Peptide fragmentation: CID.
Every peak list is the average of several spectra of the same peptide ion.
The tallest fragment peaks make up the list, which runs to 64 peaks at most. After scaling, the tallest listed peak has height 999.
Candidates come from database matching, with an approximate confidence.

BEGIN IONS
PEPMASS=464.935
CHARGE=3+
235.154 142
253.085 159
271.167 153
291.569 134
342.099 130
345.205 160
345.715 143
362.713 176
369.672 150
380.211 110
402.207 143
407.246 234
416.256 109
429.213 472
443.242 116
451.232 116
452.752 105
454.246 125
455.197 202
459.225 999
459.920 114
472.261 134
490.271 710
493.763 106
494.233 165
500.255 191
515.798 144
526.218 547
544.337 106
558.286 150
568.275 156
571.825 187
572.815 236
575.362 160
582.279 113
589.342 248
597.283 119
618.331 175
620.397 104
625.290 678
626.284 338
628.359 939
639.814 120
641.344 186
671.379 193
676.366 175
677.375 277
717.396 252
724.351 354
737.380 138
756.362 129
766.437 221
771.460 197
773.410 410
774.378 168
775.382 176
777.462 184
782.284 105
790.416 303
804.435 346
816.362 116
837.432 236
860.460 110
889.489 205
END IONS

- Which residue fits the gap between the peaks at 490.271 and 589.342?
  The gap equals 99.071 and corresponds to valine (V), which has a residue mass of 99.068.

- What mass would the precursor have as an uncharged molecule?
  Mass (neutral) 1391.783 Da, computed as (m/z − 1.00728) × 3.

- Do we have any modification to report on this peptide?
  No reportable modification.

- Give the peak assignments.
  490.271,y4
589.342,y5
676.366,y6
790.416,y7
889.489,y8
493.763,y9++
571.825,y10++
628.359,y11++
407.246,b3
717.396,b6
804.435,b7
271.167,y2-NH3
402.207,y3-NH3
472.261,y4-H2O
773.410,y7-NH3
443.242,b8-H2O++

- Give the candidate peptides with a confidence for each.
  HLRPVNSVAMLR [secure, 99%]

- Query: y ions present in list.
  y4, y5, y6, y7, y8, y9, y10 and y11.

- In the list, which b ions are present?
  b3, b6 and b7.

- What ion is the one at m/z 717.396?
  The ion observed at m/z 717.396 is b6. It represents the first 6 residues (HLRPVN), charge 1+.